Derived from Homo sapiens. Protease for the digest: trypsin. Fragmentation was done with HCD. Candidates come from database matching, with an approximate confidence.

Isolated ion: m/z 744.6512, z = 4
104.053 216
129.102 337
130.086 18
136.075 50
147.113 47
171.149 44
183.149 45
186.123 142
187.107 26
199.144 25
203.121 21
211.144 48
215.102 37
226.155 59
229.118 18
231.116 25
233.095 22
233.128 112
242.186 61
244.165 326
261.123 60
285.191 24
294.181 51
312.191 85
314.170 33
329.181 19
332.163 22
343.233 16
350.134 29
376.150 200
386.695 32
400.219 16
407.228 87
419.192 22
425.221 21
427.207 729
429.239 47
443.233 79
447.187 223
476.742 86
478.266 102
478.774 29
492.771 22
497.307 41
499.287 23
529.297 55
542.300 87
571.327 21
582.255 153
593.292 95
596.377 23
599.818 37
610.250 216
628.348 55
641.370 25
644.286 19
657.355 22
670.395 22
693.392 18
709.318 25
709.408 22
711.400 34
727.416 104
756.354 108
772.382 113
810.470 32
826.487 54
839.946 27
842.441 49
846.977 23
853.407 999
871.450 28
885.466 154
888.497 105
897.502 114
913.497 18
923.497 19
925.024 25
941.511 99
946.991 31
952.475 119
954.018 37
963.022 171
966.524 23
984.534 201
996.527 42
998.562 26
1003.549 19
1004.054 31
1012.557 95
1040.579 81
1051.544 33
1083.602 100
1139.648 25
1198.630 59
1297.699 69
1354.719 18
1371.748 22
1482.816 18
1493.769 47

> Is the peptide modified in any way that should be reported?
No modifications to list.

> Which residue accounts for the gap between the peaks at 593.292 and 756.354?
A difference of 163.062 is observed; it matches tyrosine (Y), residue mass 163.063.

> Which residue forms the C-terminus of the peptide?
That is lysine (K).

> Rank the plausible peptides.
1. IKTADQDLVVDVGKPLTMVVPYDAYPK, near certain

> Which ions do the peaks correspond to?
853.407 → y7
427.207 → y7++
129.102 → y1-H2O
244.165 → y2
447.187 → int(PYDA)
104.053 → Imm-M
610.250 → int(PYDAY)
984.534 → b9
376.150 → int(PYD)
963.022 → b18++
885.466 → b8
186.123 → int(GK)
952.475 → y8
897.502 → b17++
772.382 → b7
233.128 → int(PY-CO)
756.354 → y6
888.497 → b17-H2O++
478.266 → y4
1083.602 → b10
1012.557 → b19++
593.292 → y5
542.300 → b10++
407.228 → y3
476.742 → y8++
312.191 → int(PLT)
443.233 → b8++
1297.699 → b12
242.186 → b2
261.123 → int(PY)
1198.630 → b11
226.155 → y2-H2O
529.297 → b5
294.181 → int(PLT-H2O)
136.075 → Imm-Y
211.144 → int(PL)
147.113 → y1
1493.769 → y13
183.149 → int(PL-CO)
171.149 → int(VV-CO)
996.527 → y18++
215.102 → int(VD)
599.818 → b11++
954.018 → b18-H2O++
1051.544 → y9
314.170 → int(VVD)
386.695 → b7++
1004.054 → b19-H2O++ M+1
946.991 → y17++
350.134 → int(YDA)
839.946 → y15++
187.107 → int(VD-CO)
231.116 → int(MV)
199.144 → int(VV)
641.370 → int(PLTMVV)
285.191 → int(VGK)
846.977 → b16++
966.524 → b9-H2O
332.163 → int(TMV)
233.095 → int(TM)
492.771 → b9++
657.355 → b6
203.121 → int(MV-CO)
1003.549 → b19-H2O++
329.181 → b6++
1354.719 → b13
1482.816 → b14
130.086 → y1-NH3
229.118 → int(DL)
343.233 → b3
400.219 → int(DVGK)

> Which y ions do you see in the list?
y1, y2, y3, y4, y5, y6, y7, y8, y9, y13, y15, y17 and y18.

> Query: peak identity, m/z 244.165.
m/z 244.165 is labelled y2, which refers to the last 2 residues (PK), charge 1+.

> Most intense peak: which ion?
The peak at m/z 853.407 is y7: the last 7 residues (PYDAYPK), charge 1+.

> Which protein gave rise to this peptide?
Titin (TTN, Q8WZ42), residues 13929 to 13955.